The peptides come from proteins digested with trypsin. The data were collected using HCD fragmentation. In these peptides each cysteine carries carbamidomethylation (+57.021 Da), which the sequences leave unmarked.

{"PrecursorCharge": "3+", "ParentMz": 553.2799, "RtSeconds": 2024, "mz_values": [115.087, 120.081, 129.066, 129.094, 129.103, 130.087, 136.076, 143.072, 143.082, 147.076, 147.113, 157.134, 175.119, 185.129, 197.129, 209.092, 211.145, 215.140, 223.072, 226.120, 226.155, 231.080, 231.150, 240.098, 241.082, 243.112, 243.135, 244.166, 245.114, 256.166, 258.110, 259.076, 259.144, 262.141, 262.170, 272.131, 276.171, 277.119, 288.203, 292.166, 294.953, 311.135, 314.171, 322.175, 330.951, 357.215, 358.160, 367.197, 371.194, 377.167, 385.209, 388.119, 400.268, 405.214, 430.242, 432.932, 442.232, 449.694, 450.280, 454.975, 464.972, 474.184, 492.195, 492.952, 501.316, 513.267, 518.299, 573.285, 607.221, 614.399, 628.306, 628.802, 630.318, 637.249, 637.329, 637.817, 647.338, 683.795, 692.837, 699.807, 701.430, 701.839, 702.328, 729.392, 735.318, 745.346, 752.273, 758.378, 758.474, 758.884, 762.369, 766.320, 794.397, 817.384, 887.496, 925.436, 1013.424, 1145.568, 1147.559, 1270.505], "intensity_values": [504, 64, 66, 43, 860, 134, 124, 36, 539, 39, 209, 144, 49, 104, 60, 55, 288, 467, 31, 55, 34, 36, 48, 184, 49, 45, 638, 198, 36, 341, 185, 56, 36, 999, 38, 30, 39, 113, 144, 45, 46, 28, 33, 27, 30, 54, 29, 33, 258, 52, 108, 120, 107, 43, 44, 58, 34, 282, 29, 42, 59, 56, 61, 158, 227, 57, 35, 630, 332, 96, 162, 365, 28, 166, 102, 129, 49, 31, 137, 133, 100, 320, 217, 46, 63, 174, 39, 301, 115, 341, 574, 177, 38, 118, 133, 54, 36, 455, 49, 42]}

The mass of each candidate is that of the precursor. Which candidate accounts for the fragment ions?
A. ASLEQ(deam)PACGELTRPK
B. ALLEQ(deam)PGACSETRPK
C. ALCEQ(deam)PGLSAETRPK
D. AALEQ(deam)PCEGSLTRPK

D, namely AALEQ(deam)PCEGSLTRPK.

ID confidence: 99%
Fragment annotation: 115.087: a2, 129.103: y1-H2O, 130.087: y1-NH3, 143.082: b2, 147.113: y1, 226.155: y2-H2O, 244.166: y2, 256.166: b3, 314.171: int(ALE), 357.215: a4, 367.197: b4-H2O, 385.209: b4, 400.268: y3, 501.316: y4, 614.399: y5, 628.306: y11-H2O++, 628.802: y11-NH3++, 692.837: y12-H2O++, 701.430: y6, 701.839: y12++, 758.378: y13++, 758.884: y13++ M+1, 887.496: y8